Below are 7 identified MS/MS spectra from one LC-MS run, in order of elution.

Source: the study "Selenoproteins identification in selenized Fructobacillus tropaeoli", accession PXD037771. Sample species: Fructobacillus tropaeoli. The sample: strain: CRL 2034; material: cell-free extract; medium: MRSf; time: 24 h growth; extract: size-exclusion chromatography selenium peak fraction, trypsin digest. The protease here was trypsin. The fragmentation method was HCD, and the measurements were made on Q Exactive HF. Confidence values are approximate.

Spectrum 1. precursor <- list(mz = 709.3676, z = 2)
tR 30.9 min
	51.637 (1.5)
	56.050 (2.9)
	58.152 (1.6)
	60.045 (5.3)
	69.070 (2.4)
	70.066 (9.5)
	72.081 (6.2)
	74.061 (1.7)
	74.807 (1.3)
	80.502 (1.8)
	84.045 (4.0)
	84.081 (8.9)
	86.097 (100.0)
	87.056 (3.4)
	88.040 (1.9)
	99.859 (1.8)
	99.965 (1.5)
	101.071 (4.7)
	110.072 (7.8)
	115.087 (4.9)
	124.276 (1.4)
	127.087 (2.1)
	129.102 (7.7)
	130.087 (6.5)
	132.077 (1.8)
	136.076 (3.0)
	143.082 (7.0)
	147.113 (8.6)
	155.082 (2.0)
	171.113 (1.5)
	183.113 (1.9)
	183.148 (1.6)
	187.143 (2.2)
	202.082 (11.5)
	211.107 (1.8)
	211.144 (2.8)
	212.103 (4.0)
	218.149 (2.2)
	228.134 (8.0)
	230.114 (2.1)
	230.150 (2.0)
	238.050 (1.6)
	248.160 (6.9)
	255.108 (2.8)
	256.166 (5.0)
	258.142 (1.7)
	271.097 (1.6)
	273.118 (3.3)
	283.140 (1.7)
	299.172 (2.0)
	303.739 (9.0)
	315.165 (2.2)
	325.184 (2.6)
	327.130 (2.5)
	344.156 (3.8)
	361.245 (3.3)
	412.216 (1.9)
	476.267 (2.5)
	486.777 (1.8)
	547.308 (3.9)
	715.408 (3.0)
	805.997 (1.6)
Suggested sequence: AAINSATNQADITK (very strong)
Mods: none
Mass error: -0.2 ppm
Precursor neutral mass: 1416.721 Da
Interpreted peaks:
- imm. S, 60.05
- imm. T, 74.06
- imm. Q-NH3, 84.05
- imm. K-NH3, 84.08
- imm. L/I, 86.10
- imm. N, 87.06
- imm. D, 88.04
- imm. Q, 101.07
- a2, 115.09
- y1-H2O, 129.10
- y1-NH3, 130.09
- b2, 143.08
- y1, 147.11
- NS internal, 202.08
- IN internal, 228.13
- y2-H2O, 230.15
- y2, 248.16
- NSA-H2O internal, 255.11
- b3, 256.17
- NSA internal, 273.12
- AIN internal, 299.17
- INS internal, 315.17
- TNQ internal, 344.16
- y3, 361.25
- y4, 476.27
- y5, 547.31

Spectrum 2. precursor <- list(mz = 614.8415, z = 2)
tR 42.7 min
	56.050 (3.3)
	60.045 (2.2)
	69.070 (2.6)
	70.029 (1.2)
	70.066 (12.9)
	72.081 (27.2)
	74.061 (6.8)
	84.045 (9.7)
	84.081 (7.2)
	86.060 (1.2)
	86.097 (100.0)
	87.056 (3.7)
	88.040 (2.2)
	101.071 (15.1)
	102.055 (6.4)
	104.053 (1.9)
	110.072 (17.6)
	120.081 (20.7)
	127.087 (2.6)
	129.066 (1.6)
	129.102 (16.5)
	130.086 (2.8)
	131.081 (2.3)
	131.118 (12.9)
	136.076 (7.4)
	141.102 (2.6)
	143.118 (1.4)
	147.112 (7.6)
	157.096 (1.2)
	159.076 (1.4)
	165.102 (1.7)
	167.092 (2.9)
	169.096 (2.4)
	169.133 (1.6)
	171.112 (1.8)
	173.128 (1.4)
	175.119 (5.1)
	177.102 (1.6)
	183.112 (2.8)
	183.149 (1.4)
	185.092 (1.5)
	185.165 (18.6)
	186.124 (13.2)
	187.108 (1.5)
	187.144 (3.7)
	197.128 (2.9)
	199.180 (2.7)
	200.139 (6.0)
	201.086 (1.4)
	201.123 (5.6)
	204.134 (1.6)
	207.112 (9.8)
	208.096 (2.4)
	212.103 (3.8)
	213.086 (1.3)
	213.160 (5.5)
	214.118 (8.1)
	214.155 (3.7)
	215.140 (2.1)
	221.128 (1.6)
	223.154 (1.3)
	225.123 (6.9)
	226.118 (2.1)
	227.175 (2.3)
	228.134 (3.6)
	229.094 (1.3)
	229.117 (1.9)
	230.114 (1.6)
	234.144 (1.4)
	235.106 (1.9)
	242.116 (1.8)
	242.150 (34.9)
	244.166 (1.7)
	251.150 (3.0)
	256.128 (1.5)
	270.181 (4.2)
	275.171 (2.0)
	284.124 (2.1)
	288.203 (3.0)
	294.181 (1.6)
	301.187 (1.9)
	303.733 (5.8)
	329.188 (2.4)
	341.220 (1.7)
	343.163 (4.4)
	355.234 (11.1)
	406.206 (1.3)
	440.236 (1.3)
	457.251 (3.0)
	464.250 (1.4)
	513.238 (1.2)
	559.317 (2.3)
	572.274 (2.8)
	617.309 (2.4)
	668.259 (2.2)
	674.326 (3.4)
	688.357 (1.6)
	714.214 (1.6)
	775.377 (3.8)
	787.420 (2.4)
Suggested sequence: IQLVTGPNMAGK (very strong)
Mods: none
Mass error: +3.2 ppm
Precursor neutral mass: 1227.668 Da
Interpreted peaks:
- imm. P, 70.07
- imm. V, 72.08
- imm. T, 74.06
- imm. Q-NH3, 84.05
- imm. K-NH3, 84.08
- imm. L/I, 86.10
- imm. N, 87.06
- imm. Q, 101.07
- imm. M, 104.05
- AG internal, 129.07
- y1-H2O, 129.10
- y1-NH3, 130.09
- TG-CO internal, 131.08
- y1, 147.11
- TG internal, 159.08
- VT-CO internal, 173.13
- VT-H2O internal, 183.11
- LV-CO internal, 185.17
- y2-H2O, 186.12
- y2-NH3, 187.11
- VT internal, 201.12
- y2, 204.13
- PN internal, 212.10
- LV internal, 213.16
- a2, 214.16
- b2-NH3, 225.12
- b2, 242.15
- TGP internal, 256.13
- y3, 275.17
- QLV internal, 341.22
- b3, 355.23
- y6, 617.31
- y7, 674.33
- y8, 775.38

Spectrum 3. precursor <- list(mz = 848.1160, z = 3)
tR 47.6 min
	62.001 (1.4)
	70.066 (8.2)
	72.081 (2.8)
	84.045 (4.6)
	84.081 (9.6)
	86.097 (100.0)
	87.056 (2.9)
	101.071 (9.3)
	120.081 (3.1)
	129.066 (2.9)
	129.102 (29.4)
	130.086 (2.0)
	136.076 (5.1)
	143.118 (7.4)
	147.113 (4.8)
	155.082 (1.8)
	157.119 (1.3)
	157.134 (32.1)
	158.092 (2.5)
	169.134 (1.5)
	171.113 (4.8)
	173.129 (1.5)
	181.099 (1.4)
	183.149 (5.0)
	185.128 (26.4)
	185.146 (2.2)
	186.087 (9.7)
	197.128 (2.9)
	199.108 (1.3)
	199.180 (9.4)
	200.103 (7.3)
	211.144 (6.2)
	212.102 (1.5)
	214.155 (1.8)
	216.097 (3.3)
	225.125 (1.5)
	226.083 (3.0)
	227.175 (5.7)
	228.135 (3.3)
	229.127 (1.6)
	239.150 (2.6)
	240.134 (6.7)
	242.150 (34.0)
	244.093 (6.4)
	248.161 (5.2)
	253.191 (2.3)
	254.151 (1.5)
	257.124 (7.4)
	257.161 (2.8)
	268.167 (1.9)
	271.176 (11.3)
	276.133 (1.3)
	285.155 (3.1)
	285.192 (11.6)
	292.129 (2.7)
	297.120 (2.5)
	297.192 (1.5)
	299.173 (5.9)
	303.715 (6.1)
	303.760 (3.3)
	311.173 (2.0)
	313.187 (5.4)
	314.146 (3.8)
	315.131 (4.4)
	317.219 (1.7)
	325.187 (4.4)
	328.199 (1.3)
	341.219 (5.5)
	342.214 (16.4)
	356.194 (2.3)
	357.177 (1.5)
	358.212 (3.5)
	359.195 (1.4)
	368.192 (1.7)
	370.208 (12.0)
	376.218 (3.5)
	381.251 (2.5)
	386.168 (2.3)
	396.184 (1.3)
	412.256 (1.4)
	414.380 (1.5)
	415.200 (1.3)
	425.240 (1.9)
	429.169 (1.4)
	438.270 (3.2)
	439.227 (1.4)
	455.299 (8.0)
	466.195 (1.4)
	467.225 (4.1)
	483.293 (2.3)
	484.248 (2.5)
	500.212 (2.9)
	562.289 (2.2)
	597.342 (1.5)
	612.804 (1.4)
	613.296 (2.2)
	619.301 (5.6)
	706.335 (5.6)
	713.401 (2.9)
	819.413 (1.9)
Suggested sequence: LAGAGINAENAQKPLFQLSGGEQTK (very strong)
Mods: none
Mass error: +2.9 ppm
Precursor neutral mass: 2541.326 Da
Interpreted peaks:
- imm. P, 70.07
- imm. E-H2O, 84.05
- imm. K-NH3, 84.08
- imm. L/I, 86.10
- imm. N, 87.06
- imm. Q, 101.07
- imm. F, 120.08
- AG internal, 129.07
- y1-H2O, 129.10
- y1-NH3, 130.09
- GI-CO internal, 143.12
- y1, 147.11
- a2, 157.13
- NA-CO internal, 158.09
- GI internal, 171.11
- PL-CO internal, 183.15
- b2, 185.13
- NA internal, 186.09
- AQ internal, 200.10
- PL internal, 211.14
- a3, 214.16
- EN-CO internal, 216.10
- EN-H2O internal, 226.08
- IN internal, 228.14
- b3, 242.15
- EN internal, 244.09
- y2, 248.16
- AGAG internal, 257.12
- QK internal, 257.16
- FQ internal, 276.13
- GIN internal, 285.16
- a4, 285.19
- NAE-H2O internal, 297.12
- INA internal, 299.17
- b4, 313.19
- NAQ internal, 314.15
- NAE internal, 315.13
- AQK internal, 328.20
- a5, 342.21
- AGIN internal, 356.19
- y3-H2O, 358.21
- y3-NH3, 359.20
- b5, 370.21
- y3, 376.22
- AENA internal, 386.17
- NAEN internal, 429.17
- a6, 455.30
- b6, 483.29
- y5, 562.29
- b7, 597.34
- y6, 619.30
- y7, 706.34
- y8, 819.41

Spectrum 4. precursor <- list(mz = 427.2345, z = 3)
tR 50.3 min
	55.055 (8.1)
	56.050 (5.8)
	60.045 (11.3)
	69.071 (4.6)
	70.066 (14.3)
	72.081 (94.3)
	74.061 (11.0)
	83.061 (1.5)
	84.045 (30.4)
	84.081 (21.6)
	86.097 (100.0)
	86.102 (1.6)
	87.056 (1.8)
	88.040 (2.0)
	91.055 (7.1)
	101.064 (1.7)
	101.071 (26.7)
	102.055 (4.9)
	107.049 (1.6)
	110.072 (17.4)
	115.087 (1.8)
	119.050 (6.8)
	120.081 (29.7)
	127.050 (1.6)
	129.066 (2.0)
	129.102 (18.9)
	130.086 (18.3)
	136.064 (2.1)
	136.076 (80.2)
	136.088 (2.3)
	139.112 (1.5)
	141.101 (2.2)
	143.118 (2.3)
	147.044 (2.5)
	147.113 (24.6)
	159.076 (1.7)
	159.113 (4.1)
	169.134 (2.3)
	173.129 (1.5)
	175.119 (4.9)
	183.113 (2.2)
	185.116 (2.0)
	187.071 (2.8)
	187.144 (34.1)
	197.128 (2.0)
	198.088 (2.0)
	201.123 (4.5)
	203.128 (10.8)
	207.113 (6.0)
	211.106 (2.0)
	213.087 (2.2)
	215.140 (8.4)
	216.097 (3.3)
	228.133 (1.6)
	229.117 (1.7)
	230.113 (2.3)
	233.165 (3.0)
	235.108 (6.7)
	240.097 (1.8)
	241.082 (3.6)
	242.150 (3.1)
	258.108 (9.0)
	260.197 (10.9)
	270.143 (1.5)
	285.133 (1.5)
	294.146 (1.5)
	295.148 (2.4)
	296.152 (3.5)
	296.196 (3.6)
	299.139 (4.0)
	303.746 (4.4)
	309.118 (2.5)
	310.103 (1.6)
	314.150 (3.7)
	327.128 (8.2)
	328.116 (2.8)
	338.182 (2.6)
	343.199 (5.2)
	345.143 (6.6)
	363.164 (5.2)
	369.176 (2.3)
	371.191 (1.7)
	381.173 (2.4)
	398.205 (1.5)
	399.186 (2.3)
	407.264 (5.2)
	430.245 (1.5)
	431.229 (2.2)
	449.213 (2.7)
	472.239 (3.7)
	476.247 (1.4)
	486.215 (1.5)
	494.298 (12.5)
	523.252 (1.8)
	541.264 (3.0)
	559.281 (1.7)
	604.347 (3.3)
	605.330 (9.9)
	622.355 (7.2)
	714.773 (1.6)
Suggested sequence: TIQESVQSFIK (very strong)
Mods: none
Mass error: -0.2 ppm
Precursor neutral mass: 1278.682 Da
Interpreted peaks:
- imm. S, 60.05
- imm. V, 72.08
- y1^2+, 74.06
- imm. E-H2O, 84.05
- imm. K-NH3, 84.08
- imm. L/I, 86.10
- imm. Q, 101.07
- imm. E, 102.06
- imm. F, 120.08
- y1-H2O, 129.10
- y1-NH3, 130.09
- y1, 147.11
- a2, 187.14
- b2-H2O, 197.13
- QS-H2O internal, 198.09
- SF-CO internal, 207.11
- b2, 215.14
- QS internal, 216.10
- VQ internal, 228.13
- QE-CO internal, 230.11
- SF internal, 235.11
- QE-H2O internal, 240.10
- IQ internal, 242.15
- QE internal, 258.11
- y2, 260.20
- QES-H2O internal, 327.13
- b3, 343.20
- QES internal, 345.14
- QSF internal, 363.16
- IQE internal, 371.19
- y3, 407.26
- b4, 472.24
- QSFI internal, 476.25
- y4, 494.30
- b5-H2O, 541.26
- b5, 559.28
- y5-H2O, 604.35
- y5-NH3, 605.33
- y5, 622.36

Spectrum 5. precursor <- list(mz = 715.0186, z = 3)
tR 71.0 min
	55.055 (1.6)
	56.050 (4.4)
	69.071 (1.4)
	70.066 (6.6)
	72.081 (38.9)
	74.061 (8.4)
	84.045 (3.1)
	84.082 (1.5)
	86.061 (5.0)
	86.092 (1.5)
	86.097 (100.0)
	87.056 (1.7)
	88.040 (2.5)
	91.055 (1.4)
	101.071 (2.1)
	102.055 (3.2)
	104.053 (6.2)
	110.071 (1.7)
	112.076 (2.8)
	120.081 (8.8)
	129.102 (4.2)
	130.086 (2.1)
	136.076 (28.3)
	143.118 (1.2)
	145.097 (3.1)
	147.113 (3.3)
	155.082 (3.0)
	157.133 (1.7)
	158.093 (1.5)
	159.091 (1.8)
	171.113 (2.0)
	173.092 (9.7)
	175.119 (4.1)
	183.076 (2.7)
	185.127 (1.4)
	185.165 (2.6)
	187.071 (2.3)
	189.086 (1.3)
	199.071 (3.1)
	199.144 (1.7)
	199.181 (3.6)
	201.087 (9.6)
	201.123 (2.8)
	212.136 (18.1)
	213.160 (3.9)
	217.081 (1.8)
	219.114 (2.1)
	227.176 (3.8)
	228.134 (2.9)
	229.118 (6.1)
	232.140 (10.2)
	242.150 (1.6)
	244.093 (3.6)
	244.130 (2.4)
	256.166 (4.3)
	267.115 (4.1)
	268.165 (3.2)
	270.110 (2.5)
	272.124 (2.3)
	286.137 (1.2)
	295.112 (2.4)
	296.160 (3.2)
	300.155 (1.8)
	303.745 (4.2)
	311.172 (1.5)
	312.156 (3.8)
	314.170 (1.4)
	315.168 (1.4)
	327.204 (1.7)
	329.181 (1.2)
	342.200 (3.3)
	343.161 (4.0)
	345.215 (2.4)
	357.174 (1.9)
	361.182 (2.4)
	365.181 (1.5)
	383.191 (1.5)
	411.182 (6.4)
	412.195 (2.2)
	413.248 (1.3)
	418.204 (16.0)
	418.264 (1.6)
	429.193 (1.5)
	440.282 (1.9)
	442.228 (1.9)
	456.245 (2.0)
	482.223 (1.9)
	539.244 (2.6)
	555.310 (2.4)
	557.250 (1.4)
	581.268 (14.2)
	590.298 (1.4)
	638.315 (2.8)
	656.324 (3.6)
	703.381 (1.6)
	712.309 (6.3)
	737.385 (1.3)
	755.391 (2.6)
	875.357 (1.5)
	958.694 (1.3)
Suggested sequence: EALDAGVVLIDTAYMYGEGR (very strong)
Mods: none
Mass error: +1.7 ppm
Precursor neutral mass: 2142.034 Da
Interpreted peaks:
- imm. V, 72.08
- imm. T, 74.06
- imm. E-H2O, 84.05
- imm. L/I, 86.10
- imm. D, 88.04
- a1, 102.06
- imm. M, 104.05
- imm. Y, 136.08
- AL-CO internal, 157.13
- y1-NH3, 158.09
- a2, 173.09
- y1, 175.12
- b2-H2O, 183.08
- AL internal, 185.13
- VL-CO internal, 185.17
- DA internal, 187.07
- DT-CO internal, 189.09
- DT-H2O internal, 199.07
- VV internal, 199.14
- LI-CO internal, 199.18
- b2, 201.09
- LD-CO internal, 201.12
- VL internal, 213.16
- DT internal, 217.08
- LI internal, 227.18
- AGV internal, 228.13
- LD internal, 229.12
- y2, 232.14
- DAG internal, 244.09
- GVV internal, 256.17
- YM-CO internal, 267.12
- YM internal, 295.11
- b3-H2O, 296.16
- ALD internal, 300.16
- b3, 314.17
- AGVV internal, 327.20
- LID internal, 342.20
- DAGV internal, 343.16
- LDAG internal, 357.17
- y3, 361.18
- b4-H2O, 411.18
- y4, 418.20
- b4, 429.19
- b5-H2O, 482.22
- b6-H2O, 539.24
- b6, 557.25
- y5, 581.27
- b7-H2O, 638.32
- b7, 656.32
- y6, 712.31
- b8-H2O, 737.39
- b8, 755.39
- y7, 875.36

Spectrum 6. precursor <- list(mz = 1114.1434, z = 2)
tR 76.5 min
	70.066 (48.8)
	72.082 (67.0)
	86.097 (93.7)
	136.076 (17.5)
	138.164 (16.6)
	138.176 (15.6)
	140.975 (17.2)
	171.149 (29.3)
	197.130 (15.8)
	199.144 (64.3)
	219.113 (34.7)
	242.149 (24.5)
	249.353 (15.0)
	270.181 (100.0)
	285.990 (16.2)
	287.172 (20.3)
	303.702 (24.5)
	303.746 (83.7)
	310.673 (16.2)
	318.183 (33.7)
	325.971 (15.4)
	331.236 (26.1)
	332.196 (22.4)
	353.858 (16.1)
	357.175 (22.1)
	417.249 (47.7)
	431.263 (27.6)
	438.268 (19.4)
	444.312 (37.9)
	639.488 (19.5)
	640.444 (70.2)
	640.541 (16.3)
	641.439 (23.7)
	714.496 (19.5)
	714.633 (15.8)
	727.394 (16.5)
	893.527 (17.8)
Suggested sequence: VVAFLQDYAGPIVVDPVLALK (strong)
Mods: none
Mass error: +2.6 ppm
Precursor neutral mass: 2226.272 Da
Interpreted peaks:
- imm. P, 70.07
- imm. V, 72.08
- imm. L/I, 86.10
- imm. Y, 136.08
- a2, 171.15
- PV internal, 197.13
- b2, 199.14
- AF internal, 219.11
- LQ internal, 242.15
- b3, 270.18
- VAF internal, 318.18
- y3, 331.24
- AFL internal, 332.20
- LQD internal, 357.18
- b4, 417.25
- VAFL internal, 431.26
- y4, 444.31
- y6, 640.44

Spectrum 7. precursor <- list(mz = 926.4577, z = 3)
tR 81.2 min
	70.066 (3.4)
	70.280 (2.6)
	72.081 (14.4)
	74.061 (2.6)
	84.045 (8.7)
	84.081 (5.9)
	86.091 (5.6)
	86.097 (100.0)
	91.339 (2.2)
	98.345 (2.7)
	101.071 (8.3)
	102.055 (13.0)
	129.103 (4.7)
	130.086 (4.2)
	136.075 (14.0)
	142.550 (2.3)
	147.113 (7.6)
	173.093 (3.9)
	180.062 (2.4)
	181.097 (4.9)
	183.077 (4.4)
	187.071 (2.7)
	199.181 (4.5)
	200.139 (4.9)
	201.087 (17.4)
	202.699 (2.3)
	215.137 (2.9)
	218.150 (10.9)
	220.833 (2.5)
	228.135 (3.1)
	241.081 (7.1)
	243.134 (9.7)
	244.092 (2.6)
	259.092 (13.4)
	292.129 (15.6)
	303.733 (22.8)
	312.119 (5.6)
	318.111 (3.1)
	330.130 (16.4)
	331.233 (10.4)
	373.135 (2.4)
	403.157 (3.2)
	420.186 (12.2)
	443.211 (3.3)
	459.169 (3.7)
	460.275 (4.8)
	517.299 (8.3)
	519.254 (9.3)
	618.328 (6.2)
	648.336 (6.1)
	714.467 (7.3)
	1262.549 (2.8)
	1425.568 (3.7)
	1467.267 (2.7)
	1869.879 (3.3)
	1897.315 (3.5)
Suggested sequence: YQQVVNDLLEAEELLGDAEMGELAK (strong)
Mods: none
Mass error: +1.3 ppm
Precursor neutral mass: 2776.351 Da
Interpreted peaks:
- imm. V, 72.08
- y1^2+, 74.06
- imm. E-H2O, 84.05
- imm. K-NH3, 84.08
- imm. L/I, 86.10
- imm. Q, 101.07
- imm. E, 102.06
- y1-H2O, 129.10
- y1-NH3, 130.09
- imm. Y, 136.08
- y1, 147.11
- EA-CO internal, 173.09
- EA-H2O internal, 183.08
- DA internal, 187.07
- y2-H2O, 200.14
- EA internal, 201.09
- LE-CO internal, 215.14
- y2, 218.15
- QV internal, 228.14
- EE-H2O internal, 241.08
- LE internal, 243.13
- GDA internal, 244.09
- EE internal, 259.09
- b2, 292.13
- EAE-H2O internal, 312.12
- EMG internal, 318.11
- EAE internal, 330.13
- y3, 331.23
- GDAE internal, 373.14
- b3-NH3, 403.16
- b3, 420.19
- LEAE internal, 443.21
- EAEE internal, 459.17
- y4, 460.28
- y5, 517.30
- b4, 519.25
- b5, 618.33
- y6, 648.34